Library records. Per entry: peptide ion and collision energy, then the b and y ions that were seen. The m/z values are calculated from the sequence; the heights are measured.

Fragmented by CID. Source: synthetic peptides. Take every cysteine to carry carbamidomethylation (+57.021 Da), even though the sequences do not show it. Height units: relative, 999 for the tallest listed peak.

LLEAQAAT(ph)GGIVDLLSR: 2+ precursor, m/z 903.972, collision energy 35
262.15 80 y2
356.22 30 b3
375.24 220 y3
427.26 80 b4
465.27 10 y9++
488.32 310 y4
555.31 140 b5
555.78 50 y10++
591.30 70 y11++
603.35 919 y5
626.35 200 b6
626.82 80 y12++
690.85 190 y13++
697.39 230 b7
702.41 999 y6
726.37 210 y14++
790.89 190 y15++
815.50 300 y7
847.43 260 y16++
872.52 759 y8
878.40 180 b8
929.54 400 y9
935.42 40 b9
992.44 70 b10
1105.53 749 b11
1110.56 200 y10
1181.59 330 y11
1204.60 310 b12
1252.63 410 y12
1319.62 210 b13
1380.69 40 y13
1432.71 80 b14
1451.73 50 y14
1545.79 140 b15
1580.77 20 y15
1632.82 60 b16

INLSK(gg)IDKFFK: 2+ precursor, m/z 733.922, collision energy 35
228.13 50 b2
294.18 70 y2
335.70 10 b5++
341.22 30 b3
342.69 20 y5++
392.24 20 b6++
428.25 30 b4
441.25 130 y3
513.80 40 b8++
520.30 20 y7++
563.82 90 y8++
569.34 260 y4
587.33 30 b9++
620.36 380 y9++
660.87 90 b10++
670.39 80 b5
677.38 639 y10++
684.37 120 y5
783.47 60 b6
797.46 130 y6
898.50 170 b7
1026.59 40 b8
1039.59 999 y7
1126.63 160 y8
1173.66 110 b9
1239.71 50 y9
1320.73 120 b10

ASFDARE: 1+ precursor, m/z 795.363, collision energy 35
304.16 30 y2
375.20 999 y3
421.17 40 b4
490.23 50 y4
492.21 40 b5
637.29 20 y5
648.31 230 b6

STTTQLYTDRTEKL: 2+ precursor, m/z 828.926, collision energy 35
260.20 60 y2
389.24 30 y3
391.18 20 b4
431.74 10 y7++
490.29 60 y4
513.27 20 y8++
519.24 50 b5
569.81 70 y9++
584.29 30 b10++
632.33 110 b6
633.84 110 y10++
634.81 10 b11++
646.39 719 y5
684.36 210 y11++
699.33 90 b12++
734.89 400 y12++
761.42 250 y6
763.38 150 b13++
785.41 120 y13++
795.39 100 b7
862.46 569 y7
896.44 40 b8
1011.46 100 b9
1025.53 999 y8
1138.61 569 y9
1167.56 180 b10
1266.67 190 y10
1268.61 150 b11
1367.72 80 y11
1397.65 579 b12
1468.76 30 y12

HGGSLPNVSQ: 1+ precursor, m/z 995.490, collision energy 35
333.18 10 y3
339.14 20 b4
452.23 290 b5
544.27 999 y5
549.28 30 b6
657.36 130 y6
663.32 130 b7
744.39 250 y7
762.39 789 b8
801.41 170 y8
849.42 549 b9
858.43 140 y9

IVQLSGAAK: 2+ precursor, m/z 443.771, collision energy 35
213.16 270 b2
218.15 20 y2
337.70 180 y7++
341.22 180 b3
346.21 60 y4
387.23 50 y8++
433.24 130 y5
454.30 30 b4
541.33 40 b5
546.32 270 y6
669.39 10 b7
674.38 999 y7
740.43 20 b8
773.45 40 y8

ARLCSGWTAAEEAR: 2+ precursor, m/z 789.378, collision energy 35
228.15 30 b2
246.16 290 y2
341.23 10 b3
375.20 170 y3
416.20 20 b7++
466.72 20 b8++
501.26 40 b4
502.24 20 b9++
504.24 50 y4
537.76 20 b10++
539.25 40 y10++
575.28 110 y5
588.29 50 b5
602.28 40 b11++
619.27 10 y11++
645.31 50 b6
646.32 180 y6
666.80 30 b12++
675.81 40 y12++
702.32 30 b13++
747.36 240 y7
753.86 100 y13++
831.39 120 b7
932.44 70 b8
933.44 170 y8
990.46 160 y9
1003.48 130 b9
1074.51 160 b10
1077.50 270 y10
1203.56 460 b11
1237.53 140 y11
1332.60 999 b12
1350.61 230 y12
1403.64 170 b13

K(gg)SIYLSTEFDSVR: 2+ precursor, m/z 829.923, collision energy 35
274.19 10 y2
330.18 90 b2
361.22 130 y3
376.68 10 y6++
427.21 20 y7++
443.26 300 b3
454.25 20 b7++
470.72 30 y8++
476.25 80 y4
518.77 30 b8++
527.26 20 y9++
592.30 10 b9++
606.32 300 b4
608.80 30 y10++
623.31 320 y5
649.82 40 b10++
665.34 50 y11++
693.33 40 b11++
708.85 20 y12++
719.41 539 b5
752.36 170 y6
806.44 180 b6
853.41 310 y7
907.49 90 b7
940.44 999 y8
1036.53 200 b8
1053.52 589 y9
1183.60 50 b9
1216.58 819 y10
1298.63 130 b10
1329.67 360 y11
1385.66 10 b11
1416.70 80 y12
1484.73 70 b12